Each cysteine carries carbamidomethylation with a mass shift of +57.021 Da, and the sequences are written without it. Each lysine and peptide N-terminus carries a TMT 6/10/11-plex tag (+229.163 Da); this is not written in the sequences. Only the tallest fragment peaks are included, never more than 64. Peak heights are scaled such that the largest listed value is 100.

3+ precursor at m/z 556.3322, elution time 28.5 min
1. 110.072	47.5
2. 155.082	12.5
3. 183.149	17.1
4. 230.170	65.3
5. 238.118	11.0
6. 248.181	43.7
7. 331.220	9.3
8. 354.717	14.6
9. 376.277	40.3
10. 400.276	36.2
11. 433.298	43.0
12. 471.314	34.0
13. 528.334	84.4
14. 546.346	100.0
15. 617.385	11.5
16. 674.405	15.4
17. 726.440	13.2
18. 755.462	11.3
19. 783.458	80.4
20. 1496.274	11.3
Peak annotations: 376.277 y(1) +K, 433.298 y(2) +G, 546.346 y(3) +P[Oxidation], 617.385 y(4) +A, 674.405 y(5) +G, 400.276 b(2) +GL, 471.314 b(3) +A, 528.334 b(4) +G, 726.440 b(6) +PT, 783.458 b(7) +G, 755.462 a(7), 155.082 GP internal, 230.170 tag ion
Sequence: GLAGPTGPLGAP[Oxidation]GK (confidence 0.90)
Molecular formula: C69[13C]8H129N17[15N]2O21; Calculated monoisotopic mass: 1665.9820 Da; Error: -4.3 ppm; Intensity explained: 78%; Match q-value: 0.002; Protein: Collagen, type I, alpha 1b precursor (col1a1b, Q6PEI9); Organism: Danio rerio

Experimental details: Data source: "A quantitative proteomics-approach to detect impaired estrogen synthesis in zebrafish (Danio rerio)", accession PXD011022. Source species: Danio rerio. Conditions of this sample: material: liver; time: 21 days exposure. Protein digestion was performed with trypsin. Run on Q Exactive.